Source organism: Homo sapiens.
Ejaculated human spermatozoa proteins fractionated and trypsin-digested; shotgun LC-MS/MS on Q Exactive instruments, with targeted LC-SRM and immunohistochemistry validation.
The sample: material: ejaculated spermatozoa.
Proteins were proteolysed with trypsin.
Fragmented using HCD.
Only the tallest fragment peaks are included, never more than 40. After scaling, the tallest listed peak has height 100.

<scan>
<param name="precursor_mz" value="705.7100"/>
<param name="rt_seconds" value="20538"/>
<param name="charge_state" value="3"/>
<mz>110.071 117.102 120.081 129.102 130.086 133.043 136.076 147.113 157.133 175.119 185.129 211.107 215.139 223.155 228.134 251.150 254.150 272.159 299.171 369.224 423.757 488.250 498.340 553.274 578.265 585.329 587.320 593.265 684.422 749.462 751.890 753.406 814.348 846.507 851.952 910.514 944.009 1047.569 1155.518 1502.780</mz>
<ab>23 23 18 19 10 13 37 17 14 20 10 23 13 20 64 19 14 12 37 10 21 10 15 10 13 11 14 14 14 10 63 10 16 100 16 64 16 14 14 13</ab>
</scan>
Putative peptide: VQALSLPETQHPEWPLLR via the M+1 peak (good)
Mods: none
Theoretical neutral mass: 2113.1320 Da
Order not fixed by the main ion series: V1-Q2, S5-L6, P7-Q10, P12-E13, P15-L17
Peak annotations:
* 110.071 = immonium H
* 157.133 = internal AL-CO
* 175.119 = y1
* 185.129 = internal AL
* 211.107 = b2-NH3
* 228.134 = b2
* 254.150 = internal ALS-H2O
* 272.159 = internal ALS
* 299.171 = b3
* 498.340 = y4
* 593.265 = internal PETQH
* 684.422 = y5
* 751.890 = y12^2
* 851.952 = y14^2
* 910.514 = y7
* 944.009 = y16^2
* 1047.569 = y8
* 1502.780 = y12
Likely interfering peptide: HISSGATC(+57.02)LNNIPGLGYVLK, 3+, precursor 705.37. Ions: y1 147.113, b2 251.150, b6 553.274, b8 814.348, y8 846.507, b11 1155.518